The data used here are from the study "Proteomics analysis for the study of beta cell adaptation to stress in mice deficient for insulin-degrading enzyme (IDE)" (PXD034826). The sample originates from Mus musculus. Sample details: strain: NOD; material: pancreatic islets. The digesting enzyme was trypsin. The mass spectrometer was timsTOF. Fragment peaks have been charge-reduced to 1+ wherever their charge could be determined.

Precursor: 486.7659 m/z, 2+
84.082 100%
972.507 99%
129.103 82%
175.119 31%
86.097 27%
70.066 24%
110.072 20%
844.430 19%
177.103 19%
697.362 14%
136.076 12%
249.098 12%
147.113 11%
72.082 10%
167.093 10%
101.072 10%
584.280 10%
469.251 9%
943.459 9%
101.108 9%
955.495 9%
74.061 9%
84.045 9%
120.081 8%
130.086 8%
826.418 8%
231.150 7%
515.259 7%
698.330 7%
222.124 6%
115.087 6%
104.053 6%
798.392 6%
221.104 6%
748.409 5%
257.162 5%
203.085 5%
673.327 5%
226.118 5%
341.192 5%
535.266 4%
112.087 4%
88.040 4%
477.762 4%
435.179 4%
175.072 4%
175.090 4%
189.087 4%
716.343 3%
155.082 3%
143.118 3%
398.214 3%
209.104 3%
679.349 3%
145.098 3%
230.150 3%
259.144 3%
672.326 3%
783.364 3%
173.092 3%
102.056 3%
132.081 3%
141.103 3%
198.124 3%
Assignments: y1 at 147.113, y2 at 341.192, y3 at 398.214, y4 at 469.251, y5 at 584.280, y6 at 697.362, y7 at 844.430, b7 at 826.418, y1-H2O at 129.103, y1-NH3 at 130.086, y6-H2O at 679.349, b2-NH3 at 259.144, a1 at 101.108, precursor-H2O²⁺ at 477.762, imm K-NH3 at 84.082, imm L/I at 86.097, imm D at 88.040, imm H at 110.072, imm F at 120.081
Likeliest peptide: KFLDAGH[Carbamidomethyl]K
Match confidence: 90%
Modifications: carbamidomethylation on H7
Theoretical neutral mass: 971.5189 Da
Error: -1.7 ppm
Backbone bonds with an ion: 7 of 7
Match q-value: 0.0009
Taxon: Mus musculus